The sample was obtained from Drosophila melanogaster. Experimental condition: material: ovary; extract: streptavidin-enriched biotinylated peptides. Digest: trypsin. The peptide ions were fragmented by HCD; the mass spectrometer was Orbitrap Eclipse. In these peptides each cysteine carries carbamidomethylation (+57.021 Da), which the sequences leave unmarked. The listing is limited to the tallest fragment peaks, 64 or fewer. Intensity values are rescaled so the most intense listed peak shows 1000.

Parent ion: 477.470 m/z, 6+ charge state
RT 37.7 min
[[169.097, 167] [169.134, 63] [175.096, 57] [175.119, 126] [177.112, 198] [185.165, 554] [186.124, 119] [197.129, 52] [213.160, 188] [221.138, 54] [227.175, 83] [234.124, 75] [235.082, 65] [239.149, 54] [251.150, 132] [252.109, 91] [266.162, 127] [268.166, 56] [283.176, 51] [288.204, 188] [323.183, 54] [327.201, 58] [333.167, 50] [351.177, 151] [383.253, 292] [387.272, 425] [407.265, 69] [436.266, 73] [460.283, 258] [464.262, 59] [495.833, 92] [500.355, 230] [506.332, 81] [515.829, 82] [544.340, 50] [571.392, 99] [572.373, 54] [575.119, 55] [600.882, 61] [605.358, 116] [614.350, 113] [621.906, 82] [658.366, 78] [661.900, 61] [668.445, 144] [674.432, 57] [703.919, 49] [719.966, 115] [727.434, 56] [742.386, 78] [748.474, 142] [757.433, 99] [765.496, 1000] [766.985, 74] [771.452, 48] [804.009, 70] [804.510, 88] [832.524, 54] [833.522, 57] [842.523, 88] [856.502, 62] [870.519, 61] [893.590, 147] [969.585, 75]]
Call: unidentified